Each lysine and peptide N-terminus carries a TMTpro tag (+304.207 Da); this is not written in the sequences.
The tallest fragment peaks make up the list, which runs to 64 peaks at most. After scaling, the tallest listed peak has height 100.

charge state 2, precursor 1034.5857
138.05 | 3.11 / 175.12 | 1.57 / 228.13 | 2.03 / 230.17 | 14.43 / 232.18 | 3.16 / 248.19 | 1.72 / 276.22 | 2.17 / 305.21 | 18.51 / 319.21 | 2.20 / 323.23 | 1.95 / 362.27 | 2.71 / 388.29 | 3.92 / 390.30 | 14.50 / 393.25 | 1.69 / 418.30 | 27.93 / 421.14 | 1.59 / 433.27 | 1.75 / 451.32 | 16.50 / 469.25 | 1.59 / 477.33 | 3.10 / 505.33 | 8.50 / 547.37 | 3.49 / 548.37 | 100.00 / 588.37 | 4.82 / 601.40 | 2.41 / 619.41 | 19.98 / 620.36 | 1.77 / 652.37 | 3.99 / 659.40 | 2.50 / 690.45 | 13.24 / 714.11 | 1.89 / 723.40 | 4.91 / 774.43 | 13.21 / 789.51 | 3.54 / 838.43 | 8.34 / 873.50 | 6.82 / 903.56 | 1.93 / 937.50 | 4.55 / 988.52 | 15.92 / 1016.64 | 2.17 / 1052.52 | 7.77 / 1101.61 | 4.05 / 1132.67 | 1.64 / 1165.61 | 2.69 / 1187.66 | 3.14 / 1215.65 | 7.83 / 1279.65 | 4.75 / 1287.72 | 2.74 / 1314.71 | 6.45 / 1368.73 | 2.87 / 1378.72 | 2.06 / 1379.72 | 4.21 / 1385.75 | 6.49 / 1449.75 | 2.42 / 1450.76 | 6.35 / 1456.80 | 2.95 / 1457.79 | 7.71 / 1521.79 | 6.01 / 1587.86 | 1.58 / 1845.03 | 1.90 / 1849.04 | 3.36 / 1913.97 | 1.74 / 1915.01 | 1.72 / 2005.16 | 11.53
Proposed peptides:
- ISM(+15.99)ADVDLNVAAPK (99%)
Share of listed intensity explained: 77%; Bonds covered: 13 of 13; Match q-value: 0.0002; Organism: Mus musculus
Fragment ions: {"228.13": "internal LN", "305.21": "intact tag", "390.30": "a1", "418.30": "b1", "421.14": "internal SM(+15.99)AD", "451.32": "y1", "477.33": "a2", "505.33": "b2", "548.37": "y2", "588.37": "b3-CH4SO", "601.40": "y3-H2O", "619.41": "y3", "652.37": "b3", "659.40": "b4-CH4SO", "690.45": "y4", "723.40": "b4", "774.43": "b5-CH4SO", "789.51": "y5", "838.43": "b5", "873.50": "b6-CH4SO", "903.56": "y6", "937.50": "b6", "988.52": "b7-CH4SO", "1016.64": "y7", "1052.52": "b7", "1101.61": "b8-CH4SO", "1165.61": "b8", "1215.65": "b9-CH4SO", "1279.65": "b9", "1314.71": "b10-CH4SO", "1378.72": "b10", "1385.75": "b11-CH4SO", "1449.75": "b11", "1456.80": "b12-CH4SO"}

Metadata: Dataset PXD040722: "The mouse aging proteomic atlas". Material from Mus musculus was analysed. The sample: strain: C57BL/6J; genotype: wild type; mixed in run: ages 6, 15, 24 and 30 months. For digestion, trypsin was used. Run on Orbitrap Fusion Lumos.